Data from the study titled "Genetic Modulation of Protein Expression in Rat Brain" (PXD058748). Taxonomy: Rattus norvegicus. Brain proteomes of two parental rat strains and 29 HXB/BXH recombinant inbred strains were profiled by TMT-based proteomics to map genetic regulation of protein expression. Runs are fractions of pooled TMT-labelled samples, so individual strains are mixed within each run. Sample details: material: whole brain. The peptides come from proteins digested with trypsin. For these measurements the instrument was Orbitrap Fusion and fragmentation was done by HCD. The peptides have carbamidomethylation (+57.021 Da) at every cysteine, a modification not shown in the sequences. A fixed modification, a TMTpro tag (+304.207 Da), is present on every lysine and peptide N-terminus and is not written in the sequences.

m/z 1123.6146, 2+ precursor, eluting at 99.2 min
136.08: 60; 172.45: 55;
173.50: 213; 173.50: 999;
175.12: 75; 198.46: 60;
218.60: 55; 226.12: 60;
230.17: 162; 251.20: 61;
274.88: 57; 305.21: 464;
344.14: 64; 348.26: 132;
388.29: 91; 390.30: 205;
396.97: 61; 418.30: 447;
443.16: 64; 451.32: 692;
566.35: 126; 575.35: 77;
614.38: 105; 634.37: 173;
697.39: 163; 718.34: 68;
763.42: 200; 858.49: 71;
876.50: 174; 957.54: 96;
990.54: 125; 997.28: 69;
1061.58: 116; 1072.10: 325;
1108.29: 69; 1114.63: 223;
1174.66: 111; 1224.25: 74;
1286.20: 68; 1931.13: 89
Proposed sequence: ITDEINAIDFLMDK, 99%
Modifications: only the fixed ones | Chemical formula: C88[13C]14H166N18[15N]4O31S | Theoretical neutral mass: 2245.2161 Da | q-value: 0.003 | Observed mass: 2245.215 Da | Order taken from the database: T2-D3, F10-L11
Fragment annotation: y1 = 451.32, y2 = 566.35, y3 = 697.39, y5 = 957.54, b1 = 418.30, b3 = 634.37, b4 = 763.42, b5 = 876.50, b6 = 990.54, b7 = 1061.58, b8 = 1174.66, b5-18 = 858.49, a1 = 390.30, whole tag = 305.21